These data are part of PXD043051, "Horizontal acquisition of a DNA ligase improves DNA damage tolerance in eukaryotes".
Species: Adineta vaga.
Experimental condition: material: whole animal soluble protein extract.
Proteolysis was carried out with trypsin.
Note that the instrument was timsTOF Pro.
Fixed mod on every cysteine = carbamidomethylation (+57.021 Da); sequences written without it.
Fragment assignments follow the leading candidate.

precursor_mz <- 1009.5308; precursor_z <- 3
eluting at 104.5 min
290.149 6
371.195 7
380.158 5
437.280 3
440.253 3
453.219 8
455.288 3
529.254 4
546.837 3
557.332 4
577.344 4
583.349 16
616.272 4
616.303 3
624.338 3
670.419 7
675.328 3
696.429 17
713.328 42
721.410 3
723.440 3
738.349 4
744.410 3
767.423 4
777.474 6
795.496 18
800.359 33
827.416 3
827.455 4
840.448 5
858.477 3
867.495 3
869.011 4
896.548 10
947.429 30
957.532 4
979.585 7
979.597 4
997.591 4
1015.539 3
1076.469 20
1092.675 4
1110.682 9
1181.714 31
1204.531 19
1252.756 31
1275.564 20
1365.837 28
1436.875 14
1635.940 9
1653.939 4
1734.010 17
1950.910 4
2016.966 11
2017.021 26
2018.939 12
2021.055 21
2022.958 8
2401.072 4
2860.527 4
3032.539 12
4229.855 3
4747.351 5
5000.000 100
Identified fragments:
290.149	y2
616.272	y4
713.328	y5
800.359	y6
947.429	y7
1076.469	y8
1204.531	y9
1275.564	y10
738.349	y12^2
455.288	b4
583.349	b5
696.429	b6
795.496	b7
896.548	b8
997.591	b9
1110.682	b10
1181.714	b11
1252.756	b12
1365.837	b13
1436.875	b14
437.280	b4-H2O
979.585	b9-H2O
1092.675	b10-H2O
1635.940	b16-NH3
1734.010	b17-H2O
371.195	LEQ internal
Top hit: LVLEQIVTTLAAIADTVAQEFSPYYDR
Match probability: 99%
Modifications: none | Molecular formula: C138H216N32O44 | Error: +1.9 ppm | Bonds covered: 20 of 26 | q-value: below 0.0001 | Measured neutral mass: 3025.571 Da | Order taken from the database: L1-E4, T16-V17, D26-R27